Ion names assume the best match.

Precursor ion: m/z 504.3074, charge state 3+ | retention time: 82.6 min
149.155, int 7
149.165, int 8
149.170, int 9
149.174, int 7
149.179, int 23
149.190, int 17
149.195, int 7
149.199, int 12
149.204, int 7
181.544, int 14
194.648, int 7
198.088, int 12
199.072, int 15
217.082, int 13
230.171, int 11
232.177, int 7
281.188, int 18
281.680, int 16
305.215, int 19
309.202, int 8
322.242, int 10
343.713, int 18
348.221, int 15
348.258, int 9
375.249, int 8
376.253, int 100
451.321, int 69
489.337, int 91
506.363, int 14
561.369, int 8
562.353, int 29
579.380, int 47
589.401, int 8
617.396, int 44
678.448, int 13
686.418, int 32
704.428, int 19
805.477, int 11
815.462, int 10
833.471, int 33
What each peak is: y1 451.321, y2 579.380, y3 678.448, b1 376.253, b2 489.337, b3 617.396, b4 704.428, b5 833.471, y2-H2O 561.369, y2-NH3 562.353, y2-NH3^2 281.680, b4-H2O 686.418, b5-H2O 815.462, a1 348.258, a3 589.401, a5 805.477, int SE-H2O 199.072, int SE 217.082, cleaved tag 305.215
Proposed peptide: [TMTpro]-ALQSEVQK[TMTpro] (secure)
Elemental formula: C54[13C]14H117N13[15N]4O20
Calculated mass: 1509.9012 Da
Mass error: -0.5 ppm
Intensity explained: 71%
Cleavages seen: 7 of 7
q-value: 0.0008
Protein: Kinectin 1 (Ktn1, F8VQC7)
Species: Mus musculus
Observed mass: 1509.900 Da

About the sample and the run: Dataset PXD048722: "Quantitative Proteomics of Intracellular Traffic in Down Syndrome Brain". Sampled organism(s): Mus musculus. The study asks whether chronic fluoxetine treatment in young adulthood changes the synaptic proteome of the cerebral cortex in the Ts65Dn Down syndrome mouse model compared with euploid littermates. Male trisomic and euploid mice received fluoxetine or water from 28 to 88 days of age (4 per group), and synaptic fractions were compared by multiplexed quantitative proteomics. enzyme=trypsin. The instrument in this experiment was Orbitrap Fusion.